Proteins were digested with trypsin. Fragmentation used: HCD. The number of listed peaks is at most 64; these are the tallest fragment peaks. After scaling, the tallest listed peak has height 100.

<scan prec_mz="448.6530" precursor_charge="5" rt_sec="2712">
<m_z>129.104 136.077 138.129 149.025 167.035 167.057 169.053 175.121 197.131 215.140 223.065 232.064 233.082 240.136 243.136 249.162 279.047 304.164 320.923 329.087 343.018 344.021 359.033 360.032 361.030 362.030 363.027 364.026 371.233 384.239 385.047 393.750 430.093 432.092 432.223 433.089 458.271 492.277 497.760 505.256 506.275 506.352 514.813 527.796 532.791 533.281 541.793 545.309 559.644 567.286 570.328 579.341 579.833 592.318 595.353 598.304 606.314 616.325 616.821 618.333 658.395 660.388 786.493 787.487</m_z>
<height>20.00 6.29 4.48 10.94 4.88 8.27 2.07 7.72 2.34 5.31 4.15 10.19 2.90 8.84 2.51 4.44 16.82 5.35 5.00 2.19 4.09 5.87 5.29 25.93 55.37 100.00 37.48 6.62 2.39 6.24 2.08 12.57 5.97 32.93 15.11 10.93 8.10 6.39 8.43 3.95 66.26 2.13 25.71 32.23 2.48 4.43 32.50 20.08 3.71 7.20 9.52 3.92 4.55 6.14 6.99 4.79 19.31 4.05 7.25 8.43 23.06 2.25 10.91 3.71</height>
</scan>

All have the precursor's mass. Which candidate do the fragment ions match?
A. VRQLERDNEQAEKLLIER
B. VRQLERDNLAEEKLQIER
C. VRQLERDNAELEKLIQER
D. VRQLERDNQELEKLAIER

(C)
Matched b and y ion counts: 5 for A, 10 for B, 14 for C and 5 for D.

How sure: 99%
Matched peaks: 506.275 b(8)^2+; 541.793 b(9)^2+; 514.813 y(8)^2+; 658.395 y(5); 545.309 y(4); 606.314 b(10)^2+; 432.223 y(3); 393.750 y(6)^2+; 786.493 y(6); 570.328 y(9)-H2O^2+; 497.760 b(8)-NH3^2+; 458.271 y(7)^2+; 175.121 y(1); 384.239 b(3); 304.164 y(2); 249.162 b(4)^2+; 533.281 b(9)-NH3^2+; 532.791 b(9)-H2O^2+; 371.233 int. LEK